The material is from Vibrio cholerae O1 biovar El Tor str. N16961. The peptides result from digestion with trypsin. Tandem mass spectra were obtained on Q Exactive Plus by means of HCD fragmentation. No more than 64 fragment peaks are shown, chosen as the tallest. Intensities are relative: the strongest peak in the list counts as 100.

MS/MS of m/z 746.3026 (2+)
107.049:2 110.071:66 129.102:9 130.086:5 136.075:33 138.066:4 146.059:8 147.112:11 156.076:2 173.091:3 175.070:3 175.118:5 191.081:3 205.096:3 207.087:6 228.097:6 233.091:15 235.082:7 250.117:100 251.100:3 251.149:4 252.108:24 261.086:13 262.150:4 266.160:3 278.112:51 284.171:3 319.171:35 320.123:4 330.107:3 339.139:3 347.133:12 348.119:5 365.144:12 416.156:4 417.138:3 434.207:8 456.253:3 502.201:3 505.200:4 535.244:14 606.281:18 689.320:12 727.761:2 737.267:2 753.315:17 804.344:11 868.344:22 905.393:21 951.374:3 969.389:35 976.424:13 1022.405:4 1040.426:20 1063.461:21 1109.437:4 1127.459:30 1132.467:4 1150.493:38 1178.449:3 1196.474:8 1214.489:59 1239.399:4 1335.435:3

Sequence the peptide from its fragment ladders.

The 2+ precursor at m/z 746.3026 corresponds to a neutral mass of 1490.591 Da.

y series, C-terminal residue first, counted from water plus a proton (19.018):
y1 175.118: +156.100 = R
y2 262.150: +87.032 = S
y3 319.171: +57.021 = G
y5 535.244: +216.073 = a gap that fits D + T, or E + S (order open)
y6 606.281: +71.037 = A
y7 753.315: +147.034 = M(+15.99)
y8 868.344: +115.029 = D
y9 969.389: +101.045 = T
y10 1040.426: +71.037 = A
y11 1127.459: +87.033 = S
y12 1214.489: +87.030 = S
Last y ion to whole peptide (MH+): 277.11 = a gap that fits N + Y (order open)

From a start of one proton (1.007), the b ions read from the N-terminal end:
b2 278.112: +277.105 = a gap that fits N + Y (order open)
b3 365.144: +87.032 = S

Combined: {277.105}SSATDM[Oxidation]A{216.073}GSR. These steps give only the mass of each gap.

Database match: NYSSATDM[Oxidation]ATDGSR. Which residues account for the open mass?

NY accounts for the 277.105 gap (calc. 277.106).
TD accounts for the 216.073 gap (calc. 216.075).
Whole peptide: calculated 1490.594 Da, measured 1490.591.

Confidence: 99%
Annotation: 136.075 imm. Y, 173.091 AT internal, 175.070 SS internal, 175.118 y(1)+, 233.091 YS-H2O internal, 250.117 a(2)+, 251.100 YS internal, 261.086 b(2)-NH3+, 262.150 y(2)+, 278.112 b(2)+, 319.171 y(3)+, 320.123 M[Oxidation]AT internal, 347.133 b(3)-H2O+, 348.119 b(3)-NH3+, 365.144 b(3)+, 505.200 b(5)-H2O+, 535.244 y(5)+, 606.281 y(6)+, 689.320 y(7)-CH4SO+, 753.315 y(7)+, 804.344 y(8)-CH4SO+, 868.344 y(8)+, 905.393 y(9)-CH4SO+, 951.374 y(9)-H2O+, 969.389 y(9)+, 976.424 y(10)-CH4SO+, 1040.426 y(10)+, 1063.461 y(11)-CH4SO+, 1109.437 y(11)-H2O+, 1127.459 y(11)+, 1150.493 y(12)-CH4SO+, 1196.474 y(12)-H2O+, 1214.489 y(12)+